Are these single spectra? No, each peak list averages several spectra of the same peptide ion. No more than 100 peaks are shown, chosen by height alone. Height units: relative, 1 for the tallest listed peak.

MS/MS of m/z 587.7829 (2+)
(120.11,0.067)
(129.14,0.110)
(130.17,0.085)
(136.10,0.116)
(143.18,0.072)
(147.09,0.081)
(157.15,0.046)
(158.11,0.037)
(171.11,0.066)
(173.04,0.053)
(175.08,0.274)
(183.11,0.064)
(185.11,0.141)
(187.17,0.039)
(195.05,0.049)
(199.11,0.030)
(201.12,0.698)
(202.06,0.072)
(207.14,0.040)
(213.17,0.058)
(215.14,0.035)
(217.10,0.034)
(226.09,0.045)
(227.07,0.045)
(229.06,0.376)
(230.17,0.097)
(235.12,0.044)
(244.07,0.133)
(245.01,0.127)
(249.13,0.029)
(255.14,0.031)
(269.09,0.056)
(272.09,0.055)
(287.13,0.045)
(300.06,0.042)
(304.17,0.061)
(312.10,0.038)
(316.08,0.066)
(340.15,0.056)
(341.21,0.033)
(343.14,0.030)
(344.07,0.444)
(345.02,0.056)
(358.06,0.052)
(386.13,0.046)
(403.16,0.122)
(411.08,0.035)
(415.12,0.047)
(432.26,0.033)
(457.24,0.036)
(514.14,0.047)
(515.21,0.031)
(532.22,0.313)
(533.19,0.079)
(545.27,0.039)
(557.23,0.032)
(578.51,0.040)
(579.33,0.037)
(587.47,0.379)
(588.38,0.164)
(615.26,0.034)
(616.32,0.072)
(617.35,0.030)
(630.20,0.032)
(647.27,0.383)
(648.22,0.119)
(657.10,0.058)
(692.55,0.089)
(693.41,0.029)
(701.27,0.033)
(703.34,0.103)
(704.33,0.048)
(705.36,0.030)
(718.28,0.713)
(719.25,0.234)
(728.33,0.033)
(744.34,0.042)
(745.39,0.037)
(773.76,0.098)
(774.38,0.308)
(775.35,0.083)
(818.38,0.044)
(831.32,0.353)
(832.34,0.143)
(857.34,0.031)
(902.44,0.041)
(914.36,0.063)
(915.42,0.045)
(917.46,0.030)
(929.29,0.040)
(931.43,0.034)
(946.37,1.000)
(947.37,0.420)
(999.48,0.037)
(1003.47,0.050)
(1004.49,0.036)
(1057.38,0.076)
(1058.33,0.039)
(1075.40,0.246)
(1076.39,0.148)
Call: VEDLADEVER
Est. probability: 0.99
Calculated mass: 1173.5513 Da
Fragment ions:
ion	m/z
y1+	175.08
y2+	304.17
y3+	403.16
y4+	532.22
y5+	647.27
y6+	718.28
y7+	831.32
y8+	946.37
y9+	1075.40
b2+	229.06
b3+	344.07
b4+	457.24
y3-NH3+	386.13
y5-NH3+	630.20
y6-NH3+	701.27
y9-H2O+	1057.38
a2+	201.12
a3+	316.08
a6+	615.26
y4+ isotope	533.19
y5+ isotope	648.22
y6+ isotope	719.25
y7+ isotope	832.34
y8+ isotope	947.37
y9+ isotope	1076.39

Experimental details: Source species: Zea mays. The fragments were produced by HCD. Expect fragment mass errors of up to 0.5 m/z.